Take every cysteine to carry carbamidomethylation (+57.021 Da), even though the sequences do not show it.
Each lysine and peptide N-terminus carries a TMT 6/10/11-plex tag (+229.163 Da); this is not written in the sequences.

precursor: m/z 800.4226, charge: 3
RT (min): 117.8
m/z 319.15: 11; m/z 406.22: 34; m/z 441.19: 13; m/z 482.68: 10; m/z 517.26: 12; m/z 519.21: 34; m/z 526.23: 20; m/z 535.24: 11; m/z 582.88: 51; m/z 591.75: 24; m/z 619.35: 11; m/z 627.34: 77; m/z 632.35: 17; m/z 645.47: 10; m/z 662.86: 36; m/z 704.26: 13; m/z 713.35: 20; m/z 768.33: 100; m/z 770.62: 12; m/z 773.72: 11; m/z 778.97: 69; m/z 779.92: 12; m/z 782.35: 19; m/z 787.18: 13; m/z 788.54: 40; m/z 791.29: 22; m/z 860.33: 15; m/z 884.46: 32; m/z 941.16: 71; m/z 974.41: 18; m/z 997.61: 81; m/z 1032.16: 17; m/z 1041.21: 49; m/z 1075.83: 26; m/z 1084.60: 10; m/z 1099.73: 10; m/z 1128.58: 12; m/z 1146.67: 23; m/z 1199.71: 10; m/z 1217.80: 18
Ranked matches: {"GHDGWVTSLAATNDLIISGSR": "99%"}
PTMs: only the fixed ones
Formula: C101[13C]4H168N29[15N]O34
Precursor mass error: +0.7 ppm
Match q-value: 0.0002
Source protein: Guanine nucleotide-binding protein (PAPYR_234, A0ABQ8UVT2)
Residues: 19-39
Measured neutral mass: 2398.246 Da
Stretches of unproven order: G1-W5, T7-S8, D14-L15, G19-R21
Fragment matches: 319.15 (y3), 406.22 (y4), 441.19 (b6++), 519.21 (y5), 535.24 (b8++), 591.75 (b9++), 627.34 (b10++), 632.35 (y6), 662.86 (b11++), 704.26 (b12-H2O++), 713.35 (b12++), 770.62 (b13++), 782.35 (b5), 860.33 (y8), 884.46 (b15++), 941.16 (b16++), 974.41 (y9), 997.61 (b17++), 1032.16 (b18-H2O++), 1041.21 (b18++), 1128.58 (y11-H2O), 1146.67 (y11), 1217.80 (y12)

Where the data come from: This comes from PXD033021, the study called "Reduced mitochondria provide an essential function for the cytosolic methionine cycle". The sample originates from Paratrimastix pyriformis. Experimental condition: material: cells; tmt channels: differential centrifugation subcellular fractions (LOPIT). enzyme=trypsin. Spectra were acquired by CID fragmentation; the instrument was Orbitrap Fusion. Fragment m/z values are accurate only to about 0.5.